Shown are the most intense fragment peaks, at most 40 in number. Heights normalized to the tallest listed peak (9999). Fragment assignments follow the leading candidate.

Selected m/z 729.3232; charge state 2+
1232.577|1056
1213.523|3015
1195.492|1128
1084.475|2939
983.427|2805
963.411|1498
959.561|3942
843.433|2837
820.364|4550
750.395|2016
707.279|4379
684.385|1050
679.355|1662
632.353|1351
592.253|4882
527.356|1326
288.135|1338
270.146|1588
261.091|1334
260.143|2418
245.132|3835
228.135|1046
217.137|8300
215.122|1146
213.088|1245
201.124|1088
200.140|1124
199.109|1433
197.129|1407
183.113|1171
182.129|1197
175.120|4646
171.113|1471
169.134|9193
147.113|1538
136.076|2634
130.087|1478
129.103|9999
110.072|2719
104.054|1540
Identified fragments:
- imm(M), 104.054
- imm(Y), 136.076
- y1, 175.120
- a2, 217.137
- b2, 245.132
- int(ME), 261.091
- y4, 592.253
- y5, 707.279
- y6, 820.364
- y7, 983.427
- y8, 1084.475
- y9, 1213.523
Best hit: IMETYLDQC[Carbamidomethyl]ER [very strong, 99%]
PTMs: carbamidomethylation on C9; Formula: C60H96N16O22S2; Precursor mass error: -0.6 ppm; Intensity explained: 43%; Cleavages seen: 7 of 10; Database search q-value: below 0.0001; From protein: Spo76 protein (NCU00424, Q7RVP8); Observed mass: 1456.632 Da

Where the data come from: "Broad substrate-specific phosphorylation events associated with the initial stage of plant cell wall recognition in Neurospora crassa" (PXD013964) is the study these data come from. The sample material stems from Neurospora crassa. Recorded for this sample: strain: FGSC 2489; genotype: wild type; medium: Vogel's salts, pre-grown on 2% sucrose; treatment: D-xylose; dose: 2 mM; time: 2 minute. For digestion, trypsin was used. The measurements were made on Q Exactive.